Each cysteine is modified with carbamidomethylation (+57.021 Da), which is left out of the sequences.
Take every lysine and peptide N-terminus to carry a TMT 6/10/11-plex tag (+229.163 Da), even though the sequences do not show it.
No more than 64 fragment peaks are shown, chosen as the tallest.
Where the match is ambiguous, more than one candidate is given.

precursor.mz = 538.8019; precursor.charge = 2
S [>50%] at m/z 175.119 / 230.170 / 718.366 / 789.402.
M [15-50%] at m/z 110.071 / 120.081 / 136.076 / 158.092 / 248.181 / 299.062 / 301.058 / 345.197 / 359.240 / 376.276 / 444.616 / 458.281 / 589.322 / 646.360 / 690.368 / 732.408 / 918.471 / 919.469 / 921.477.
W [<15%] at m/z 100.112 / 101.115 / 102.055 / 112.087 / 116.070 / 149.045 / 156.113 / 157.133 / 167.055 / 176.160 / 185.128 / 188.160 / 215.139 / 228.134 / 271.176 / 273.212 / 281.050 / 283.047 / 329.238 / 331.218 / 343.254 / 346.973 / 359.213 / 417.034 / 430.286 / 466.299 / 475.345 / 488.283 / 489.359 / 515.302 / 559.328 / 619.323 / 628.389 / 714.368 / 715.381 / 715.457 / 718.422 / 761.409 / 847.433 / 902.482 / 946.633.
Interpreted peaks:
y1+: 175.12
tag ion: 230.17
b4+: 718.37
b5+: 789.40
y6+: 732.41
y3+: 359.24
b3+: 589.32
b1+: 345.20
b2+: 458.28
y1-NH3+: 158.09
a4+: 690.37
y2-NH3+: 271.18
immonium E: 102.06
y5+: 619.32
a2+: 430.29
y6-NH3+: 715.38
a5+: 761.41
immonium R-NH3: 112.09
int AI-CO: 157.13
y4+: 488.28
int AI: 185.13
b6+: 902.48
Leading candidate: DLMEAIR 99%
Mods: only the fixed ones | Elemental formula: C43[13C]4H82N11[15N]O14S | Monoisotopic mass: 1075.5899 Da | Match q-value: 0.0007 | Protein match: Migration and invasion enhancer 1 (Mien1, D3ZSU7) | Location: 88-94 | Organism: Rattus norvegicus | Precursor neutral mass: 1075.589 Da | Order not fixed by the main ion series: none

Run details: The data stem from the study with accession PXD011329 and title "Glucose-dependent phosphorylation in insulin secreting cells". The sample comes from Rattus norvegicus. RIPA lysis, TCEP reduction, iodoacetamide alkylation, methanol/chloroform precipitation, trypsin/LysC digestion, TMT10plex labelling and pooling, TiO2 phosphopeptide enrichment; nano RP-LC MS/MS on an LTQ Orbitrap Elite with C18 PepMap columns. Recorded for this sample: strain: INS-1E; material: cell lysate; medium: Krebs-Ringer bicarbonate HEPES buffer; multiplexed conditions: high glucose 16.7 mM and low glucose 2.5 mM at 5, 30 and 60 min. Enzyme used for proteolysis: trypsin. Measured on LTQ Orbitrap Elite.